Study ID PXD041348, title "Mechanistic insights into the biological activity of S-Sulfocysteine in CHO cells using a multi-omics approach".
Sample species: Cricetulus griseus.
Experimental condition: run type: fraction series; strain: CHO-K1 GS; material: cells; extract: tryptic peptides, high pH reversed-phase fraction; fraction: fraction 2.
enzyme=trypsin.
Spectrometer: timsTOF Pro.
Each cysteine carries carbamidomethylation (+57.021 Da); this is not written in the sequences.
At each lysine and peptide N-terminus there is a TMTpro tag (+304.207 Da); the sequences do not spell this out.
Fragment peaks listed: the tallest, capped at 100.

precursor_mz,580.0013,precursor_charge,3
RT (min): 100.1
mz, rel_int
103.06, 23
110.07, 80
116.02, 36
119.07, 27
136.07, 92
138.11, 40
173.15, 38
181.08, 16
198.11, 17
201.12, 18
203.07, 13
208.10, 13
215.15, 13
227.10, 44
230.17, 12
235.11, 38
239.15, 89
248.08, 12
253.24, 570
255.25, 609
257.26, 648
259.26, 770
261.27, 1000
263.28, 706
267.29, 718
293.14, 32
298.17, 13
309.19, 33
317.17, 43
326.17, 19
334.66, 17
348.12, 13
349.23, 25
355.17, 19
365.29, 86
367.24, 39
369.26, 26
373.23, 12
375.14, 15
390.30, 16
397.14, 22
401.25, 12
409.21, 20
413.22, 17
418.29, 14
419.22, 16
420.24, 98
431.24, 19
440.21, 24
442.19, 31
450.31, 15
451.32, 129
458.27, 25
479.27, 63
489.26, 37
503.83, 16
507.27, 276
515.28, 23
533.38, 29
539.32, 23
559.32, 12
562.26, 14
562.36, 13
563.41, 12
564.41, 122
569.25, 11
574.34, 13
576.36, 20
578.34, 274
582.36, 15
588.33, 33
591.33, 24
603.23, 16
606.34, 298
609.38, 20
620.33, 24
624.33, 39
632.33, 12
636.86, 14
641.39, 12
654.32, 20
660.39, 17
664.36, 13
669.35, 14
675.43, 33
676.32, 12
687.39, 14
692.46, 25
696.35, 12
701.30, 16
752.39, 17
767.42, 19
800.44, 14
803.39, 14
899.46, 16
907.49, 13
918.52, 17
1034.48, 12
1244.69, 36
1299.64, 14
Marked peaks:
m/z 451.32: y1 +K
m/z 564.41: y2 +L
m/z 692.46: y3 +Q
m/z 420.24: b1 +D
m/z 507.27: b2 +S
m/z 606.34: b3 +V
m/z 675.43: y3-NH3
m/z 489.26: b2-H2O
m/z 588.33: b3-H2O
m/z 479.27: a2
m/z 578.34: a3
Best candidate: DSVPLDDQLK, confident, 99%
Theoretical neutral mass: 1736.9806 Da; Mass error: +0.9 ppm; Backbone bonds with an ion: 6 of 9; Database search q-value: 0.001; Measured neutral mass: 1736.982 Da; Order taken from the database: P4-D7